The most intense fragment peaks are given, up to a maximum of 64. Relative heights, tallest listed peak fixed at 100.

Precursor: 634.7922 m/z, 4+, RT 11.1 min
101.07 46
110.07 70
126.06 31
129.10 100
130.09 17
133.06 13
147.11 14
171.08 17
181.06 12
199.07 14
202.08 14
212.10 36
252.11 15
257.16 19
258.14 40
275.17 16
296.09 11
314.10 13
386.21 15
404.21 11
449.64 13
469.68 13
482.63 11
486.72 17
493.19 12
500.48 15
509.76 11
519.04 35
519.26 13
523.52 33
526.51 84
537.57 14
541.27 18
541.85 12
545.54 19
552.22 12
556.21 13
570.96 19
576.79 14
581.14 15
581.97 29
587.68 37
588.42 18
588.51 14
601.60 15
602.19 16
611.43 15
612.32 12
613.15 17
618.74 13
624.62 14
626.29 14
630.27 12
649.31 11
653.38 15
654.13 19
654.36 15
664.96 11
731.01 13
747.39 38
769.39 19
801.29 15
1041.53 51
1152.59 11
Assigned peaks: 147.11 y1; 275.17 y2; 404.21 y3; 541.27 y4; 654.36 y5; 769.39 y6; 1041.53 y9; 747.39 y13(2+); 129.10 y1-H2O; 130.09 y1-NH3; 257.16 y2-H2O; 258.14 y2-NH3; 386.21 y3-H2O; 576.79 y10-NH3(2+); 199.07 b2-NH3; 314.10 b3-NH3; 801.29 b7-H2O; 618.74 b11-H2O(2+); 101.07 a1; 110.07 imm(H)
Candidate sequences:
1) QSDQDMNHSPNIQSGKDIHEQK: 0.90
Molecular formula: C102H162N34O40S | Calculated monoisotopic mass: 2535.1408 Da | Error: -0.4 ppm | Share of listed intensity explained: 41% | Species: Homo sapiens | Observed mass: 2535.140 Da | Order taken from the database: Q1-S9, P10-Q13, S14-K16

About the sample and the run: The specimen is from Homo sapiens. Centrosomes purified from human material in two independent preparations; proteins analysed by nanoLC-MS/MS on a Q Exactive. Sample conditions: material: purified centrosomes; extract: centrosome fraction; method: nanoLC-MS/MS, Q Exactive. The enzyme used for digestion was trypsin. Note that fragmentation was by HCD.